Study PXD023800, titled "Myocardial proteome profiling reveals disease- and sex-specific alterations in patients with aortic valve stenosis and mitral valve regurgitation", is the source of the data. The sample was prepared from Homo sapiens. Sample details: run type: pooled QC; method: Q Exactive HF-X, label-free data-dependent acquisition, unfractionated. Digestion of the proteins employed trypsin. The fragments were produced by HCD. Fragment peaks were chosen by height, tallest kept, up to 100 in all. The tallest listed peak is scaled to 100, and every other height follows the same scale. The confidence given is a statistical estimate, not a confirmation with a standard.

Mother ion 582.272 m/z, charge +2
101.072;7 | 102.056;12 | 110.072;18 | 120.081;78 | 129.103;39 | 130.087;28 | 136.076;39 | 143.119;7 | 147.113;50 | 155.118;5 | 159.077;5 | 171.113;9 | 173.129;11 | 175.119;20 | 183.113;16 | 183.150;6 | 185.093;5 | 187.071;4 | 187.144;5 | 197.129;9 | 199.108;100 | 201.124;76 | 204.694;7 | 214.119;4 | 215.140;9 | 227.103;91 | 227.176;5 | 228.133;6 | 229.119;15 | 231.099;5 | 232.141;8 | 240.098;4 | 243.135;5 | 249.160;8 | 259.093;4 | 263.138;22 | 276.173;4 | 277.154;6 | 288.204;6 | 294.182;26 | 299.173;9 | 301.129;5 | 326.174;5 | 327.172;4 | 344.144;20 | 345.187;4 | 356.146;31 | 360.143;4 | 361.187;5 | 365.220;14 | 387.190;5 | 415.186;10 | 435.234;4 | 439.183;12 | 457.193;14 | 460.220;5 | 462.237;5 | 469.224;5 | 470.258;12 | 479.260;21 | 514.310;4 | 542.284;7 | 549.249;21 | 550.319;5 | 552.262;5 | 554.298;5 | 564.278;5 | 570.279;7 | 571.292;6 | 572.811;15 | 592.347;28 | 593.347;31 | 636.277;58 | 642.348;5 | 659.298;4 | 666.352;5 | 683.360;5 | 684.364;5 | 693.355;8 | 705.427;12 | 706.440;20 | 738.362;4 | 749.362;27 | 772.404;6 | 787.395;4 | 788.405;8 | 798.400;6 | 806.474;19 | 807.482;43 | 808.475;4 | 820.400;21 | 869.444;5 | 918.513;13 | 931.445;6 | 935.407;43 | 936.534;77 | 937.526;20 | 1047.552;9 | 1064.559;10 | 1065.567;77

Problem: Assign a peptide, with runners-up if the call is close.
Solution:
* N[Deamidated]IDALSGMEGR (confidence 98%)

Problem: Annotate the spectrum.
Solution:
a2	201.124
y6	636.277
y7	749.362
y5	549.249
y8	820.400
b3	344.144
y1	175.119
b2	229.119
imm E	102.056
b4	415.186
y2	232.141
a4	387.190
y3	361.187

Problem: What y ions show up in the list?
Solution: y1, y2, y3, y5, y6, y7 and y8.

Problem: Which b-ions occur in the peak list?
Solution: b2, b3 and b4.